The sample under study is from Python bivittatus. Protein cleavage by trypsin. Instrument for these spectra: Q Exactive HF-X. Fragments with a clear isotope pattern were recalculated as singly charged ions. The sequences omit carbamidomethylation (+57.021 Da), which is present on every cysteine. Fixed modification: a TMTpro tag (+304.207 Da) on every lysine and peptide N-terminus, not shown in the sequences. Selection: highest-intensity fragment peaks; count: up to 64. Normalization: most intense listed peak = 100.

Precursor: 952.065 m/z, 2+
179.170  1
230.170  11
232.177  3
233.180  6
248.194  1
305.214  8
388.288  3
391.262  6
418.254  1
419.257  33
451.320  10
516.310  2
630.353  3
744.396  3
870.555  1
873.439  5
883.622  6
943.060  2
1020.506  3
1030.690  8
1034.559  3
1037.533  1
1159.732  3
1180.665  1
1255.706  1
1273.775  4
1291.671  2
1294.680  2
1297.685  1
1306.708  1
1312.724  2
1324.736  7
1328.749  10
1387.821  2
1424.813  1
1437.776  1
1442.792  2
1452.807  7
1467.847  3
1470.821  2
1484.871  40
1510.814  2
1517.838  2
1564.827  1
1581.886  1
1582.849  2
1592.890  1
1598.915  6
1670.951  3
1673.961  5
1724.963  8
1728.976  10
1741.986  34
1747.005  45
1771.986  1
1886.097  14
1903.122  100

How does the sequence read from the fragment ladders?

The precursor at m/z 952.065, charge 2+, has a neutral mass of 1902.115 Da.

y series from the C-terminal end, starting value H2O + H+ (19.018):
y1 451.320: +432.302 = K(+304.21)
y2 883.622: +432.302 = K(+304.21)
y3 1030.690: +147.068 = F
y4 1159.732: +129.042 = E
y5 1273.775: +114.043 = N
y6 1387.821: +114.046 = N
y7 1484.871: +97.050 = P
Interval from the last y ion to the full peptide (MH+): 418.25 = N with the terminal +304.21

b fragments, read from the N-terminus, starting with one proton (1.007):
b1 419.257: +418.250 = N with the terminal +304.21
b2 516.310: +97.053 = P
b3 630.353: +114.043 = N
b4 744.396: +114.043 = N
b5 873.439: +129.043 = E
b6 1020.506: +147.067 = F
b7 1452.807: +432.301 = K(+304.21)
Taking water and the last b ion from MH+ leaves 432.31 = K(+304.21)

Sequence matched: NPNNEFKK (theoretical mass 1902.114 Da).

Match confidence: high, 99%
What each peak is: 451.320: y1, 883.622: y2, 1030.690: y3, 1159.732: y4, 1273.775: y5, 1387.821: y6, 1484.871: y7, 419.257: b1, 516.310: b2, 630.353: b3, 744.396: b4, 873.439: b5, 1020.506: b6, 1452.807: b7, 1467.847: y7-NH3, 391.262: a1, 1424.813: a7, 943.060: p-H2O(2+), 1903.122: p, 1034.559: int(PNNEFK), 305.214: whole tag